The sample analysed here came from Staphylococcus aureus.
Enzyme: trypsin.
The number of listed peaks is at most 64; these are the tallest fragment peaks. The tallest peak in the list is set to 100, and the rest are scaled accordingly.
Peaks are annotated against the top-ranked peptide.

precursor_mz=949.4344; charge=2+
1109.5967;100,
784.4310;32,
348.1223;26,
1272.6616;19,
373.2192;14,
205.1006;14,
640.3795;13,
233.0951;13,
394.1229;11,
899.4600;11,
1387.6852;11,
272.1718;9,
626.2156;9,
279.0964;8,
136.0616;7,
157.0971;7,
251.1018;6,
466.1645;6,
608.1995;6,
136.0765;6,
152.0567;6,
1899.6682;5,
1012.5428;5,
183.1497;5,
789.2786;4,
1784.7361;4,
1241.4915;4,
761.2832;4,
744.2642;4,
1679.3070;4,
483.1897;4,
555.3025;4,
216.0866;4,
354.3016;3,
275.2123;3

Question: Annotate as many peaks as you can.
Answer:
272.1718 y2
373.2192 y3
640.3795 y6
784.4310 y8
899.4600 y9
1012.5428 y10
1109.5967 y11
555.3025 y11(2+)
1272.6616 y12
1387.6852 y13
233.0951 b2
348.1223 b3
626.2156 b5
789.2786 b6
608.1995 b5-18
205.1006 a2
761.2832 a6
251.1018 internal DY-28
279.0964 internal DY
394.1229 internal DYD
136.0765 imm Y

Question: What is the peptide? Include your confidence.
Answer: TMDYDYPLDGSPAVTPR (confidence 0.99)